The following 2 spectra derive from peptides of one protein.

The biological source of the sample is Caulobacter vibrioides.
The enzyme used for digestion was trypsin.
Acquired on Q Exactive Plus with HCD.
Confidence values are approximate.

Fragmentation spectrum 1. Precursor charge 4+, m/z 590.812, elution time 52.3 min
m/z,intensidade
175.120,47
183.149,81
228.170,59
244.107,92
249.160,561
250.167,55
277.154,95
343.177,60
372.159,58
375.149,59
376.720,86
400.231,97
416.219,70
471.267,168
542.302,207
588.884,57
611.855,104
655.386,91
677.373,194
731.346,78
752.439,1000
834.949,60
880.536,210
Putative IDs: {"YLTDKAWEMGWVKPLAAGPAR": "99%"}
Marked peaks:
ion	m/z
y1	175.120
internal VK	228.170
internal GW	244.107
a2	249.160
b2	277.154
internal GWV	343.177
internal MGW	375.149
y8^2+	376.720
y4	400.231
y5	471.267
y6	542.302
y12^2+	611.855
y7	655.386
y13^2+	677.373
y8	752.439
y15^2+	834.949
y9	880.536

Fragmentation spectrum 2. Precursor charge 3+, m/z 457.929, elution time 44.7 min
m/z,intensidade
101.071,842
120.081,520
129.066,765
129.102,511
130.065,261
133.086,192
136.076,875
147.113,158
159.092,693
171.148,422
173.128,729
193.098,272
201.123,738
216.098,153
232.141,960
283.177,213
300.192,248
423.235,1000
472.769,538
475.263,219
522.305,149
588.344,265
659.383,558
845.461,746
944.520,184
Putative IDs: {"GASLVVWAIKDGR": "99%"}
Marked peaks:
ion	m/z
a2	101.071
b2	129.066
imm W	159.092
internal SL-CO	173.128
internal SL	201.123
b3	216.098
y2	232.141
internal SLV	300.192
y7^2+	423.235
y8^2+	472.769
y4	475.263
y9^2+	522.305
y5	588.344
y6	659.383
y7	845.461

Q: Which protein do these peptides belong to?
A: Glutamate synthase (NADPH) small chain GltD (gltD, A0A0H3CCY2).

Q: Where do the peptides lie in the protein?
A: YLTDKAWEMGWVKPLAAGPAR (126-146), GASLVVWAIKDGR (447-459).

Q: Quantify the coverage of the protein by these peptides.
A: 34 of its 481 residues (7%).